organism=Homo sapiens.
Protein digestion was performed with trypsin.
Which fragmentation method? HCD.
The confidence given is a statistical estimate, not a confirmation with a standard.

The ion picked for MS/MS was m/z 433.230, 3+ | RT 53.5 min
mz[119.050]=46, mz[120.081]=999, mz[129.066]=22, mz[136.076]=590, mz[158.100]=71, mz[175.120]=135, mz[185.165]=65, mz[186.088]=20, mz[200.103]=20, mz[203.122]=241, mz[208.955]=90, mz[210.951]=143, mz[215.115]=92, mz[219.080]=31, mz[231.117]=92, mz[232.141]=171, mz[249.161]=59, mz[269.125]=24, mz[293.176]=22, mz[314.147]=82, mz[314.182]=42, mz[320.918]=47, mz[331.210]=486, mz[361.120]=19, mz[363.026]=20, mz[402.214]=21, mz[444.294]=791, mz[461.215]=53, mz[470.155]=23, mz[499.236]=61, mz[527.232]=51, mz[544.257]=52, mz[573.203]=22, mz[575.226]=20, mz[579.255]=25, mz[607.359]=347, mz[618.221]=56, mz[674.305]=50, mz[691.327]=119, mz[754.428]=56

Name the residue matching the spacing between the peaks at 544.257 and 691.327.
The peaks are 147.070 apart, matching phenylalanine (F) with residue mass 147.068.

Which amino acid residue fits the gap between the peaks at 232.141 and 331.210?
Between the peaks lies a gap of 99.069, matching valine (V), for which the residue mass is 99.068.

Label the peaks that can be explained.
[(175.120, "y1 +R"), (232.141, "y2 +G"), (331.210, "y3 +V"), (444.294, "y4 +I"), (607.359, "y5 +Y"), (754.428, "y6 +F"), (231.117, "b2 +MV"), (544.257, "b6"), (691.327, "b7 +F"), (215.115, "y2-NH3"), (314.182, "y3-NH3"), (527.232, "b6-NH3"), (674.305, "b7-NH3"), (203.122, "a2"), (129.066, "internal-AG"), (186.088, "internal-AN"), (200.103, "internal-AGA"), (314.147, "internal-AGAN"), (120.081, "immonium F"), (136.076, "immonium Y")]

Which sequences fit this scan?
MVAGANFYIVGR
Estimated confidence: firm, 99%

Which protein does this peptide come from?
Bifunctional 3'-phosphoadenosine 5'-phosphosulfate synthase 1 (PAPSS1, O43252), residues 511 to 522.

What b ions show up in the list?
b2, b6 and b7.

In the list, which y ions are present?
y1, y2, y3, y4, y5 and y6.